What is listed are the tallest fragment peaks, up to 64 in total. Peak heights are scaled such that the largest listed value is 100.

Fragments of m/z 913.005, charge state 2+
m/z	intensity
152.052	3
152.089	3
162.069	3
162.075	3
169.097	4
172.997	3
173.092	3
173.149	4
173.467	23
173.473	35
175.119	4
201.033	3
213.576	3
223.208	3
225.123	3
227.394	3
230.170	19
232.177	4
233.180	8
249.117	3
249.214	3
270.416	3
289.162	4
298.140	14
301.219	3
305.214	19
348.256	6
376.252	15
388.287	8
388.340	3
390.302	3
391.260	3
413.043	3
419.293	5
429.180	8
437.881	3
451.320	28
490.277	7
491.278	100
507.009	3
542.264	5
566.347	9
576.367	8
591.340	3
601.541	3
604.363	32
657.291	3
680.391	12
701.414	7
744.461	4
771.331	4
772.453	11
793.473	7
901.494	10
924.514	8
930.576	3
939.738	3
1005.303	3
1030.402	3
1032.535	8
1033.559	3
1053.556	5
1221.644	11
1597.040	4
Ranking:
#1 (itraq8)-ADLPAEMLNDK(itraq8) | very strong
PTMs: an iTRAQ 8-plex tag on the N-terminus and an iTRAQ 8-plex tag on K11 | Formula: C65[13C]14H133N19[15N]2O25S | Monoisotopic mass: 1823.9913 Da | Cleavages seen: 10 of 10 | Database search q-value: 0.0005 | Organism: Saccharomyces cerevisiae | Precursor neutral mass: 1823.995 Da | Stretches of unproven order: none
Ion assignments: {"491.278": "b2", "604.363": "b3", "451.320": "y1", "305.214": "tag ion", "376.252": "b1", "298.140": "int PAE", "680.391": "y3", "772.453": "b5", "1221.644": "y8", "901.494": "b6", "566.347": "y2", "1032.535": "b7", "924.514": "y5", "429.180": "int PAEM", "576.367": "a3", "793.473": "y4", "701.414": "b4", "348.256": "a1", "1053.556": "y6", "542.264": "int PAEML", "169.097": "int PA", "744.461": "a5"}

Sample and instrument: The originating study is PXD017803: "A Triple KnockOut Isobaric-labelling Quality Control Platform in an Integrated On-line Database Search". Sample species: Saccharomyces cerevisiae. Proteolysis was carried out with trypsin. Fragmentation | HCD.